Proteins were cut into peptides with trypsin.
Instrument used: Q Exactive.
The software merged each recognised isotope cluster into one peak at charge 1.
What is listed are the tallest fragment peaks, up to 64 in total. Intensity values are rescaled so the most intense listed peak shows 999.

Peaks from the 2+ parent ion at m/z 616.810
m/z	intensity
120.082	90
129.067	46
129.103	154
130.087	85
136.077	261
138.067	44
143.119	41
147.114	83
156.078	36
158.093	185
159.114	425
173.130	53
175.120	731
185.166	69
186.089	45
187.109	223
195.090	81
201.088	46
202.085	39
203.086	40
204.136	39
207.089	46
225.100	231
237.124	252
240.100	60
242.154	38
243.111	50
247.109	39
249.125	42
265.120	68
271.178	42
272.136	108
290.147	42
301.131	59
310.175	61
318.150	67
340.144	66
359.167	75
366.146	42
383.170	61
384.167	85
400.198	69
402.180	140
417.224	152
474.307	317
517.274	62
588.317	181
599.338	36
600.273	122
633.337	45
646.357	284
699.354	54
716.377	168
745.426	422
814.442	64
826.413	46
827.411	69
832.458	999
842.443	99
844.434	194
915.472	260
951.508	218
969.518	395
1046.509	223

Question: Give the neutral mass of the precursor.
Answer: The expression (m/z − 1.00728) × 2 evaluates to 1231.605 Da.

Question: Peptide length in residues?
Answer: Its length is 11 residues.

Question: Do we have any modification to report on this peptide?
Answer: No, nothing to report.

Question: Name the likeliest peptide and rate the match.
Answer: SVMAQQANIDR
Est. probability: 90%

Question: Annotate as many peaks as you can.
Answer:
175.120,y1 +R
290.147,y2 +D
517.274,y4 +NI
588.317,y5 +A
716.377,y6 +Q
844.434,y7 +Q
915.472,y8 +A
1046.509,y9 +M
187.109,b2 +SV
318.150,b3 +M
158.093,y1-NH3
272.136,y2-H2O
699.354,y6-NH3
826.413,y7-H2O
827.411,y7-NH3
159.114,a2

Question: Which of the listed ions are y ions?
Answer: y1, y2, y4, y5, y6, y7, y8 and y9.

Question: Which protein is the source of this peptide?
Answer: Nonsense-mediated mRNA decay factor SMG7 (SMG7, Q92540), residues 882 to 892.

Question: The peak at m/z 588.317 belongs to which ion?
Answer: m/z 588.317: y5, the last 5 residues (ANIDR), charge 1+.

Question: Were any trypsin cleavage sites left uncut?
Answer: No, none.